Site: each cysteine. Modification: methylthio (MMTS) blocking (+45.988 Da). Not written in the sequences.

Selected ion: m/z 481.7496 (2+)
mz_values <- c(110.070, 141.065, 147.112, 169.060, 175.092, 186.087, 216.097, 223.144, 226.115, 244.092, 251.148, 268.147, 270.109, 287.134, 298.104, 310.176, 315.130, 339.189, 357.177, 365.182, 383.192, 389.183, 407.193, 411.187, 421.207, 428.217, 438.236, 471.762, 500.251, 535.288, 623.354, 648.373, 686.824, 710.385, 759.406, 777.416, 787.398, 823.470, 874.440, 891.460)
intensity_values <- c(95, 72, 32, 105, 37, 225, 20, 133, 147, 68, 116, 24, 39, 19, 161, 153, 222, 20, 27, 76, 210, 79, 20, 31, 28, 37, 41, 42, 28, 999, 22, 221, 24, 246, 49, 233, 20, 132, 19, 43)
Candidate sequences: {"ANELPQYK": "99%"}
Mods: none; Calculated mass: 961.4869 Da; Observed mass: 961.485 Da; Stretches of unproven order: none
Peak identities:
m/z 147.11: y1+
m/z 169.06: b2-NH3+
m/z 186.09: b2+
m/z 216.10: internal-NE-CO
m/z 244.09: internal-NE
m/z 268.15: y4++
m/z 287.13: a3+
m/z 298.10: b3-NH3+
m/z 310.18: y2+
m/z 315.13: b3+
m/z 357.18: internal-NEL
m/z 389.18: internal-PQY
m/z 411.19: b4-NH3+
m/z 421.21: y3-NH3+
m/z 428.22: b4+
m/z 438.24: y3+
m/z 535.29: y4+
m/z 648.37: y5+
m/z 759.41: y6-H2O+
m/z 777.42: y6+
m/z 874.44: y7-NH3+
m/z 891.46: y7+

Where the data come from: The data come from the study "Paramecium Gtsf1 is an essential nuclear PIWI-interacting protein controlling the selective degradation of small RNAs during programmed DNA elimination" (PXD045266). The sample originates from Paramecium triaurelia. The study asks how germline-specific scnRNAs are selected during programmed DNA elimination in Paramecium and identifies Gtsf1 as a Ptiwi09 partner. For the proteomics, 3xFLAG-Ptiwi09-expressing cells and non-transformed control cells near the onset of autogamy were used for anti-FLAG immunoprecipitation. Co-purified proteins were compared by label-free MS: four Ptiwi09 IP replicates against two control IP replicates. Sample details: strain: 51; material: whole cells; time: about 1.5 h before onset of autogamy; extract: anti-FLAG immunoprecipitation. The digesting enzyme was trypsin. Note that the instrument was LTQ Orbitrap Elite.